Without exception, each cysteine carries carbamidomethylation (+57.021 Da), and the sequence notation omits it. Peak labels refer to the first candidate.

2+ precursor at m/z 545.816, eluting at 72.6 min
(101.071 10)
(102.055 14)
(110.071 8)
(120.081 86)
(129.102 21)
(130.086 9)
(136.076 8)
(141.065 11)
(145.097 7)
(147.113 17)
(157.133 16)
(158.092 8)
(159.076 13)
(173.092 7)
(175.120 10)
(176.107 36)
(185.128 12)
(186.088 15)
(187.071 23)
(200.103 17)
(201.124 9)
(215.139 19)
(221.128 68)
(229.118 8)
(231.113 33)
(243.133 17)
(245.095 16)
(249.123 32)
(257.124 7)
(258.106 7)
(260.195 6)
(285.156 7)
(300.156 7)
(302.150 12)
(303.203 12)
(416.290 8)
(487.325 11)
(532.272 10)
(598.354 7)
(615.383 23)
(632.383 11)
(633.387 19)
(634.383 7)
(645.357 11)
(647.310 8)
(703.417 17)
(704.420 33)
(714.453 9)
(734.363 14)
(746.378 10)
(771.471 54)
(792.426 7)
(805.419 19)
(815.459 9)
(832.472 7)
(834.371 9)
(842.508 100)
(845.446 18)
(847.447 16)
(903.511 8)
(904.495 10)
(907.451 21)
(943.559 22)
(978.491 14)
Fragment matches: 147.113 is y1+ +K, 303.203 is y3+ +GV, 416.290 is y4+ +L, 487.325 is y5+ +A, 615.383 is y6+ +Q, 714.453 is y7+ +V, 771.471 is y8+ +G, 842.508 is y9+ +A, 943.559 is y10+ +T, 249.123 is b2+ +FT, 845.446 is b9+, 129.102 is y1-H2O+, 130.086 is y1-NH3+, 598.354 is y6-NH3+, 231.113 is b2-H2O+, 302.150 is b3-H2O+, 221.128 is a2+, 145.097 is internal-TA-CO, 173.092 is internal-TA, 200.103 is internal-QA, 285.156 is internal-GVQ, 101.071 is immonium Q, 120.081 is immonium F
Proposed sequence: FTAGVQALGVK (confidence 99%)
Mods: none
Formula: C50H83N13O14
Calculated monoisotopic mass: 1089.6182 Da
Cleavages seen: 10 of 10
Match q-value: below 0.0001
Neutral mass: 1089.617 Da
Stretches of unproven order: none
Probably co-isolated: IADFLAEQGK (2+, m/z 546.29): 185.128 is b2+, 300.156 is b3+, 532.272 is y5+, 645.357 is y6+, 792.426 is y7+, 907.451 is y8+, 978.491 is y9+

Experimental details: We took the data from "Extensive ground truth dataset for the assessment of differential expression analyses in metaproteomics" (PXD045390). The digesting enzyme was trypsin. Measured on Orbitrap Exploris 480 (HCD).